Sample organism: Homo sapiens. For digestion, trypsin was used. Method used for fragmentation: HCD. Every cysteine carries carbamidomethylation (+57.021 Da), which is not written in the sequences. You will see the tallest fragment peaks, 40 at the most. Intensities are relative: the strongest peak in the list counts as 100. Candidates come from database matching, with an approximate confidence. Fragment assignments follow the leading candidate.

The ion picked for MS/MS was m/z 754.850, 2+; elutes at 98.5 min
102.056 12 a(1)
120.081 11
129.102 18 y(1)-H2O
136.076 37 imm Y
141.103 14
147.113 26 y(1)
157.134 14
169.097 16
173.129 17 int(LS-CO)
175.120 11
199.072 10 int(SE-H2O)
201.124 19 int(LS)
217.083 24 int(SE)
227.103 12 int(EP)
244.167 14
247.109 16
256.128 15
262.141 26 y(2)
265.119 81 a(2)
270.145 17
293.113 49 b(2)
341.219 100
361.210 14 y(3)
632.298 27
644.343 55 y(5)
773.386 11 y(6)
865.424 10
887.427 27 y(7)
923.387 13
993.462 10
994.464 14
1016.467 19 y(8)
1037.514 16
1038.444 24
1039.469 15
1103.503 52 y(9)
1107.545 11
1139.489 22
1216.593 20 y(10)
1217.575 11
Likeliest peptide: EYLSENEPWVDK
Chance of being right: 99%
Elemental formula: C68H97N15O24; Share of listed intensity explained: 57%; Organism: Homo sapiens; Precursor neutral mass: 1507.685 Da; Stretches of unproven order: E1-Y2, P8-W9